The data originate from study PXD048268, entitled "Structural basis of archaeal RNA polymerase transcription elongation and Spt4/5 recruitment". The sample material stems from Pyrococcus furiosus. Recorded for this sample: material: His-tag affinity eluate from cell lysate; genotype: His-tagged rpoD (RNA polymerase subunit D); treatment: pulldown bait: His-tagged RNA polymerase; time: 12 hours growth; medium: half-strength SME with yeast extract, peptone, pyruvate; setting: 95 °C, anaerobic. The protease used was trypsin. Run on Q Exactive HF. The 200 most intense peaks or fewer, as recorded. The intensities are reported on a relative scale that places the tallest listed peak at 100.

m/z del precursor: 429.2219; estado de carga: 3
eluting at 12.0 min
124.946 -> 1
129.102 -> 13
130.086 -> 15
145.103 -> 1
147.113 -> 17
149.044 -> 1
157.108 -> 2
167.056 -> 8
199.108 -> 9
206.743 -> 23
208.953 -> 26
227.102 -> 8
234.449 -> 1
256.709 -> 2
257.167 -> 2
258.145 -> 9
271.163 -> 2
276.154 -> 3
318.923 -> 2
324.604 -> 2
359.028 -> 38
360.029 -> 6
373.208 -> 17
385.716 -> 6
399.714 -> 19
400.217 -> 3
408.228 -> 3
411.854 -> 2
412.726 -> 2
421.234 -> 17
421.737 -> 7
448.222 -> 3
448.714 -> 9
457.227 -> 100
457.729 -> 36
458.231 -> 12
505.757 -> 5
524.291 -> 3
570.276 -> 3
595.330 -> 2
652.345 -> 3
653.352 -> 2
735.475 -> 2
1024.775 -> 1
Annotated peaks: 457.23: b8(2+), 457.73: b8(2+) iso1, 399.71: b7(2+), 147.11: y1, 373.21: y3, 130.09: y1-17, 129.10: y1-18, 458.23: b8(2+) iso2, 199.11: int PE-28, 258.15: y2-18, 448.71: b8-17(2+), 227.10: int PE, 505.76: b9(2+), 448.22: b8-18(2+), 524.29: b4-17, 570.28: b10(2+), 276.15: y2, 652.35: b6-17, 400.22: b7(2+) iso1, 271.16: b4(2+), 157.11: b2(2+), 653.35: b6-17 iso1, 595.33: b5-17
Assignment: RRVEAGEDPEK
Match confidence: 99%
Calculated mass: 1284.6422 Da | Precursor mass error: +1.3 ppm | Intensity explained: 65% | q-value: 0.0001 | Neutral mass: 1284.644 Da | Order not shown by the fragments: V3-E4, A5-E7